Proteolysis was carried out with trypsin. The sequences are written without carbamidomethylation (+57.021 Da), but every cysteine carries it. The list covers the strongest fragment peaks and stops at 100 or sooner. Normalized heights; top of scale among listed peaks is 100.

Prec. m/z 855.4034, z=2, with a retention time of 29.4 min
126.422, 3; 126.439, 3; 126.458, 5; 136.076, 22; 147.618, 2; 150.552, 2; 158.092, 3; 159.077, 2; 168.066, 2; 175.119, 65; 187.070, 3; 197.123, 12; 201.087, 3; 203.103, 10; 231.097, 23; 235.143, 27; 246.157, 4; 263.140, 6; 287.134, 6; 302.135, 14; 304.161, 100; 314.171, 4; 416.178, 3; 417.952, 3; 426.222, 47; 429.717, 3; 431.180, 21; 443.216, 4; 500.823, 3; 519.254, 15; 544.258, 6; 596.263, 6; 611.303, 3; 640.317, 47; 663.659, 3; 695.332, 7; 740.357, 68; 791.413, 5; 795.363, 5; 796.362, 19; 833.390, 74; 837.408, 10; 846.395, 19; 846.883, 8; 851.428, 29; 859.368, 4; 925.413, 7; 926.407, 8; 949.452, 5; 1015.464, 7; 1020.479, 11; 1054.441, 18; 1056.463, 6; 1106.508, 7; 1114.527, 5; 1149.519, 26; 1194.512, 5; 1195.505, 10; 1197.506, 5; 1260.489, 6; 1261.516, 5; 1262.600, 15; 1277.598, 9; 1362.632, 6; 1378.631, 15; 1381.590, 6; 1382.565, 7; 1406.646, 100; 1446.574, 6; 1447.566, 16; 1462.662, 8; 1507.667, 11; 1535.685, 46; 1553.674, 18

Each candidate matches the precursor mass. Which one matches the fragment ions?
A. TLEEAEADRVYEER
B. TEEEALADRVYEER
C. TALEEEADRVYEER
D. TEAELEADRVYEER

Option D: TEAELEADRVYEER.

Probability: 99%
Fragment ions: 136.076 is Y immonium, 158.092 is y1-NH3+, 159.077 is internal AD-CO, 175.119 is y1+, 187.070 is internal AD, 201.087 is internal EA, 203.103 is a2+, 231.097 is b2+, 235.143 is internal VY-CO, 263.140 is internal VY, 287.134 is y2-NH3+, 302.135 is b3+, 304.161 is y2+, 314.171 is internal AEL, 416.178 is y3-NH3+, 431.180 is b4+, 443.216 is internal EAEL, 519.254 is y8++, 544.258 is b5+, 596.263 is y4+, 640.317 is y10++, 695.332 is y5+, 740.357 is y12++, 796.362 is y13-NH3++, 846.395 is parent-H2O++, 846.883 is parent-NH3++, 851.428 is y6+, 859.368 is b8+, 1015.464 is b9+, 1020.479 is y8-NH3+, 1114.527 is b10+, 1149.519 is y9-NH3+, 1262.600 is y10-NH3+, 1277.598 is b11+, 1406.646 is b12+, 1535.685 is b13+